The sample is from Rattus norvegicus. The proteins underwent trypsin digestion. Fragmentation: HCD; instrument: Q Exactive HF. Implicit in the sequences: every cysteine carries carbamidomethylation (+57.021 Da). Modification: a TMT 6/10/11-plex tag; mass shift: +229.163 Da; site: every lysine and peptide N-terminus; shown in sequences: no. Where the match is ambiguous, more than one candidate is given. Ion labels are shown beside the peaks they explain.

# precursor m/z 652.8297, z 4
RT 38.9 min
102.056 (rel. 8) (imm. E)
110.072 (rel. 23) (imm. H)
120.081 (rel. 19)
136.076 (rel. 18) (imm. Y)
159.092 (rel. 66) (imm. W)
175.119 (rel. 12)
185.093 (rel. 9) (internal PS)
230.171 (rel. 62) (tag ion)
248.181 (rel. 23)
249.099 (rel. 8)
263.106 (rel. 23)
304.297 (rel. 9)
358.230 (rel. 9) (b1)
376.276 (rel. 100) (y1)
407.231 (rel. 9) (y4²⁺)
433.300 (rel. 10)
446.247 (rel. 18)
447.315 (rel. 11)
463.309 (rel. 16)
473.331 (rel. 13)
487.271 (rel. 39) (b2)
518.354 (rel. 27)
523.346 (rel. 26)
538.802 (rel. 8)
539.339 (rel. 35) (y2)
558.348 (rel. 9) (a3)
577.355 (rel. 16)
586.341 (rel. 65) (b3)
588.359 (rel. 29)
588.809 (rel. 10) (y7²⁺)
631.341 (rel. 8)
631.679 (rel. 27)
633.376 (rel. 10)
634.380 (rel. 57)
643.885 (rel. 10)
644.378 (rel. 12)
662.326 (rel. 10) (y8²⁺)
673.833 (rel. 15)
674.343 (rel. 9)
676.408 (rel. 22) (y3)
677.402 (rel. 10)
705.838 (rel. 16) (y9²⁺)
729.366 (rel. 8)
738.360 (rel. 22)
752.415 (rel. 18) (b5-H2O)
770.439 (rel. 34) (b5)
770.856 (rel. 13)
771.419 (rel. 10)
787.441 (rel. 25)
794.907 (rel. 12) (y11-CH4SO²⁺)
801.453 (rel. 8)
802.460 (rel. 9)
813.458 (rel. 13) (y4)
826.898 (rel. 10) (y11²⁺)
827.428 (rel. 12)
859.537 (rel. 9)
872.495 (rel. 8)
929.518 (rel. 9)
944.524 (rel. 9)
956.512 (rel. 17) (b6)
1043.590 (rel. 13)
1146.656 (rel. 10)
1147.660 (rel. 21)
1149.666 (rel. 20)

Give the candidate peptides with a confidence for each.
QEVPSWLESM[Oxidation]AYEHHYK - 99%